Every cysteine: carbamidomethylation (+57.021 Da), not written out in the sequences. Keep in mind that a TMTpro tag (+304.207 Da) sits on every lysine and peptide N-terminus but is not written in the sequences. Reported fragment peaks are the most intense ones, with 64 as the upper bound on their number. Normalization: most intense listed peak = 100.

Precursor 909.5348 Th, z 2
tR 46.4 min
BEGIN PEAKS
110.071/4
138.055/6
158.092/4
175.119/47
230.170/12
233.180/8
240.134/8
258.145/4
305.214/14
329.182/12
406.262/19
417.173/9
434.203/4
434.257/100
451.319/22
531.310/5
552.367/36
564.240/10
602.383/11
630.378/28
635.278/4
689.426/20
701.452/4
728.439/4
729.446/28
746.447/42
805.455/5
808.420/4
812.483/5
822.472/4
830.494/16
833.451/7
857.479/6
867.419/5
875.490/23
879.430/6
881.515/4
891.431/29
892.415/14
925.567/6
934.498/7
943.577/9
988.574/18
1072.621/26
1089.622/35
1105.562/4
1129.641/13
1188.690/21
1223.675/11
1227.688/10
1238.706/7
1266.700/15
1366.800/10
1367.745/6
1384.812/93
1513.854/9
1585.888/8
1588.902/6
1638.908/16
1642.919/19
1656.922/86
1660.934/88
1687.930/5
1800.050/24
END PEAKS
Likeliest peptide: EPVVTLEGHTK
Confidence: high, 99%
Mods: only the fixed ones
Elemental formula: C69[13C]14H138N16[15N]4O24
Matched intensity: 57%
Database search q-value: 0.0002
Organism: Rattus norvegicus
Annotated peaks:
451.319 y1
552.367 y2
689.426 y3
746.447 y4
875.490 y5
988.574 y6
1089.622 y7
1188.690 y8
1384.812 y10
434.257 b1
531.310 b2
630.378 b3
729.446 b4
830.494 b5
943.577 b6
1072.621 b7
1129.641 b8
1266.700 b9
1367.745 b10
728.439 y4-H2O
857.479 y5-H2O
1366.800 y10-H2O
812.483 b5-H2O
925.567 b6-H2O
406.262 a1
602.383 a3
701.452 a4
1238.706 a9
110.071 imm. H
305.214 whole tag

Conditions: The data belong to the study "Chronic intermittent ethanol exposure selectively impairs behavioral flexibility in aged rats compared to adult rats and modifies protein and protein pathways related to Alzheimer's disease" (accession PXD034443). In terms of species, the sample is from Rattus norvegicus. enzyme=trypsin. Measurements were performed with Q Exactive HF as the instrument.